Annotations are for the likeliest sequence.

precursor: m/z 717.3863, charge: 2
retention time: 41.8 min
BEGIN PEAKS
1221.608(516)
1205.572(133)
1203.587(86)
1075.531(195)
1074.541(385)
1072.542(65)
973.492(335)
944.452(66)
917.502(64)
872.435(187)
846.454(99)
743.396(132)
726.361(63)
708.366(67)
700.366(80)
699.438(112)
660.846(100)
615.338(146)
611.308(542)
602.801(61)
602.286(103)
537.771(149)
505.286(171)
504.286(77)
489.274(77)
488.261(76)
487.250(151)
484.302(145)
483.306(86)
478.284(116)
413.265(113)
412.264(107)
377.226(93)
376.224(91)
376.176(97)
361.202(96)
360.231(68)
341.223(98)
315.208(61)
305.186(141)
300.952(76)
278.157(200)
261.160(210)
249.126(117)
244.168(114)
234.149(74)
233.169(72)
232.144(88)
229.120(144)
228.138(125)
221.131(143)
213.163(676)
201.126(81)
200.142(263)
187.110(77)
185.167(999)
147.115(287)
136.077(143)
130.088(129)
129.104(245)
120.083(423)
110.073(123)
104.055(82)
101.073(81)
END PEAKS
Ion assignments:
101.073 → Q immonium
104.055 → M immonium
110.073 → H immonium
120.083 → F immonium
129.104 → y1-H2O
130.088 → y1-NH3
147.115 → y1
185.167 → a2
201.126 → int(SI)
213.163 → b2
221.131 → int(FT-CO)
249.126 → int(FT)
278.157 → y2
360.231 → b3
487.250 → y8++
537.771 → y9++
602.801 → y10-NH3++
611.308 → y10++
615.338 → y5
660.846 → y11++
726.361 → y6-NH3
743.396 → y6
872.435 → y7
973.492 → y8
1074.541 → y9
1203.587 → y10-H2O
1221.608 → y10
Plausible peptides:
#1 LVFTTEQHSIMK | confident, 99%
Mods: none
Molecular formula: C64H104N16O19S
Theoretical neutral mass: 1432.7384 Da
Source protein: MFS transporter (KIJ07_04690, A0ABS7V2V4)
Protein positions: 47-58
Taxon: Leuconostoc gelidum

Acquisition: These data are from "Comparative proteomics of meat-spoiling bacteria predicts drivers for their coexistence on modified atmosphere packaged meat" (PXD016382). enzyme=trypsin. Instrument: Q Exactive HF-X (fragmentation by HCD).